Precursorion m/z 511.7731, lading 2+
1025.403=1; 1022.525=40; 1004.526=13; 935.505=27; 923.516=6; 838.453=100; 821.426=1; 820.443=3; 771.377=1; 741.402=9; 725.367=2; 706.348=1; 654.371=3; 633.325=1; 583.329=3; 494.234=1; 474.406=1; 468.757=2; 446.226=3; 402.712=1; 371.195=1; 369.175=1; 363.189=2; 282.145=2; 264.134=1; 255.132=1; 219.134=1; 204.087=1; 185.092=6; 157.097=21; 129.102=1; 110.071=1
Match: SPPSAARHSL
Confidence in the match: almost certain, 99%
Other possibilities: none close
Precursor mass error: +1.1 ppm
Measured neutral mass: 1021.532 Da
Interpreted peaks:
* 219.134 = y2+
* 583.329 = y5+
* 654.371 = y6+
* 741.402 = y7+
* 838.453 = y8+
* 935.505 = y9+
* 185.092 = b2+
* 282.145 = b3+
* 369.175 = b4+
* 402.712 = b8++
* 446.226 = b9++
* 820.443 = y8-H2O+
* 821.426 = y8-NH3+
* 264.134 = b3-H2O+
* 157.097 = a2+
* 110.071 = H immonium

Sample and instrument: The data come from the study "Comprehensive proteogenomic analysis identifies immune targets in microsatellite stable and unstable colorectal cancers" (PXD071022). The origin of the sample is Homo sapiens. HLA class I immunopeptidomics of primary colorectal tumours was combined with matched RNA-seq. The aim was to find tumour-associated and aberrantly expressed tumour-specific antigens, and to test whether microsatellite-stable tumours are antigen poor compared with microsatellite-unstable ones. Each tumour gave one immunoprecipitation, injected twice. Recorded for this sample: material: primary tumor tissue (colon); clinical group: mucinous adenocarcinoma; extract: HLA class I peptides (W6/32 immunoprecipitation). These are peptides measured without any protease digest. Run on Orbitrap Ascend.